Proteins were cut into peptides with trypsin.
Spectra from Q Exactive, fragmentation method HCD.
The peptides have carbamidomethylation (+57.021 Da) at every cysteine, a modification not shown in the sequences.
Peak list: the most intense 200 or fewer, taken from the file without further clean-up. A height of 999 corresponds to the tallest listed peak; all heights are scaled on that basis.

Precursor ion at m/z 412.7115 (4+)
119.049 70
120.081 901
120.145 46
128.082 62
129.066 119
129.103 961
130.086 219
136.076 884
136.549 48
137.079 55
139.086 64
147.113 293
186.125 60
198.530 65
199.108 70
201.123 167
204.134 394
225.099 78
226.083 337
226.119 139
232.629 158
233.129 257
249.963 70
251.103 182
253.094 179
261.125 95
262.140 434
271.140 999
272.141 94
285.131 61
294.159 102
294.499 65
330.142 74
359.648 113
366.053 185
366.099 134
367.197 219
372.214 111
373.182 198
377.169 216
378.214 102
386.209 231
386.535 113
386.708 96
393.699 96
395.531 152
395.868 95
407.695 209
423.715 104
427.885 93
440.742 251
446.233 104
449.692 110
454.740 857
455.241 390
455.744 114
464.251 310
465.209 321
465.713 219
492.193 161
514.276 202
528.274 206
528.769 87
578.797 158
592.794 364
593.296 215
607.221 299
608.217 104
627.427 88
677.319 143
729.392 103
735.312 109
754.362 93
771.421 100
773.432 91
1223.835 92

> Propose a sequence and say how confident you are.
#1 TRDLERHFEPYGK - 99%

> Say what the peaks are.
| m/z | ion |
|---|---|
| 120.081 | immonium F |
| 129.103 | y1-H2O |
| 130.086 | y1-NH3 |
| 136.076 | immonium Y |
| 137.079 | immonium Y isotope |
| 147.113 | y1 |
| 186.125 | y2-H2O |
| 204.134 | y2 |
| 232.629 | y4++ |
| 233.129 | internal-PY-CO |
| 261.125 | internal-PY |
| 367.197 | y3 |
| 373.182 | b3 |
| 386.209 | b6++ |
| 386.708 | b6++ isotope |
| 395.531 | b9+++ |
| 395.868 | b9+++ isotope |
| 427.885 | b10+++ |
| 454.740 | b7++ |
| 455.241 | b7++ isotope |
| 455.744 | b7++ 2nd isotope |
| 464.251 | y4 |
| 528.274 | b8++ |
| 592.794 | b9++ |
| 593.296 | b9++ isotope |

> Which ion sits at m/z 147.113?
The peak at m/z 147.113 comes from y1, that is, the last residue (K), charge 1+.

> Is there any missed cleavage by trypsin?
2, C-terminal to R2 and R6.

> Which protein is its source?
Serine/arginine-rich splicing factor RS41 (RS41, P92966), residues 110 to 122 (not unique: other genes encoding it, 2).

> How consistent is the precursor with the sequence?
Computed m/z 412.7114, giving +0.2 ppm error.